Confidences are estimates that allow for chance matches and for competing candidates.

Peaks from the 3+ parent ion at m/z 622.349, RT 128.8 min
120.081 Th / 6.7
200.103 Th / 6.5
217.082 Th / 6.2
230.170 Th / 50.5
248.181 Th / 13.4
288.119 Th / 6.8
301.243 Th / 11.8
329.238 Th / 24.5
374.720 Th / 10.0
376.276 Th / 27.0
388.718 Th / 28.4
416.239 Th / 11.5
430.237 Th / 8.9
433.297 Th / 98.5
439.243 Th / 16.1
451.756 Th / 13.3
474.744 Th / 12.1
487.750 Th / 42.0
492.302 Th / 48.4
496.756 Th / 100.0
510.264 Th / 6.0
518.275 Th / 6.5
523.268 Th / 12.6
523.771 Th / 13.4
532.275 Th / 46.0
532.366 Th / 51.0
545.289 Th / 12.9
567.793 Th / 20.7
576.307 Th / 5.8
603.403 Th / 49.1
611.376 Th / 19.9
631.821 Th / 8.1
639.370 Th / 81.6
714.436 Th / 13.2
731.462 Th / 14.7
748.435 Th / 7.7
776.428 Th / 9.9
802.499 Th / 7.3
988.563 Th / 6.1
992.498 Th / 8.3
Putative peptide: [TMT6plex]-VYFHTDAAQAVGK[TMT6plex] (almost certain)
Modifications: a TMT 6/10/11-plex tag on the N-terminus and a TMT 6/10/11-plex tag on K13
Chemical formula: C80[13C]8H135N19[15N]2O23
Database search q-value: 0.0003
Stretches of unproven order: none
Peaks accounted for:
ion	m/z
y1	376.276
y2	433.297
y3	532.366
y4	603.403
y5	731.462
y6	802.499
y8	988.563
b1	329.238
b2	492.302
b3	639.370
b4	776.428
b4^2	388.718
b5^2	439.243
b6	992.498
b6^2	496.756
b7^2	532.275
b8^2	567.793
b9^2	631.821
y5-NH3	714.436
b5-H2O^2	430.237
b6-H2O^2	487.750
b7-H2O^2	523.268
a1	301.243
a3	611.376
a4	748.435
AQ internal	200.103
TD internal	217.082
TDA internal	288.119
immonium F	120.081
cleaved tag	230.170
b7-H2O^2 M+1	523.771

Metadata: The origin of the sample is Homo sapiens. Experimental condition: material: lung tissue; clinical group: never-smoker lung adenocarcinoma without EGFR or ALK alteration; extract: tryptic peptides, high-pH reversed-phase fraction, global proteome; fraction: 12. Digestion of the proteins employed trypsin. Setup: Q Exactive, HCD.